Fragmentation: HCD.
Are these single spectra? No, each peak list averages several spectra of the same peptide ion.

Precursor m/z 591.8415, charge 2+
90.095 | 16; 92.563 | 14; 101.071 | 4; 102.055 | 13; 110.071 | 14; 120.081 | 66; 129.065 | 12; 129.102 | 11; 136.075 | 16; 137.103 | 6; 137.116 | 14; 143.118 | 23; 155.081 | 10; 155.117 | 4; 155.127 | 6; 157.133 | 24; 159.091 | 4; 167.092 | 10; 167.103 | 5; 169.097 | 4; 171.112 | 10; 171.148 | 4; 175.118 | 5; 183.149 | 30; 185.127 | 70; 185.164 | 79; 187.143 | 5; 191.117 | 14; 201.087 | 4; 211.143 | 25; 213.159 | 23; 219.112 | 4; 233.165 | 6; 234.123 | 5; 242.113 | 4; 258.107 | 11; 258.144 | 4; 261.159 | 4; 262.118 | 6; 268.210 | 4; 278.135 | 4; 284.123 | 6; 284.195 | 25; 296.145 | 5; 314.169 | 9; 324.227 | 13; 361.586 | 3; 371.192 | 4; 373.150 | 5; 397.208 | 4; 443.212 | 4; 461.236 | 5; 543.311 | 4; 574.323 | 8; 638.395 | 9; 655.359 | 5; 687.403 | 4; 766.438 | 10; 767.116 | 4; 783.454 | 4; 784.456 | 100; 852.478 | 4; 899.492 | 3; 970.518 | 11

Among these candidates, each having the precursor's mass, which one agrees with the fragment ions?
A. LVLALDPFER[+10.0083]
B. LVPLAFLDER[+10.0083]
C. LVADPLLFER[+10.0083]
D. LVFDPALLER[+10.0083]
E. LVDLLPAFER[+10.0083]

Choice C, LVADPLLFER[+10.0083]. Tally of matched b and y ions: 5 for A, 4 for B, 10 for C, 4 for D and 5 for E.

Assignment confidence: very high, 99%
Assignments:
102.055 imm(E)
120.081 imm(F)
143.118 int. VA-CO
171.112 int. VA
183.149 int. PL-CO
185.127 y1
185.164 a2
211.143 int. PL
213.159 b2
233.165 int. LF-CO
261.159 int. LF
284.123 int. ADP
284.195 b3
314.169 y2
324.227 int. PLL
397.208 int. ADPL
461.236 y3
574.323 y4
687.403 y5
766.438 y6-H2O
784.456 y6
899.492 y7
970.518 y8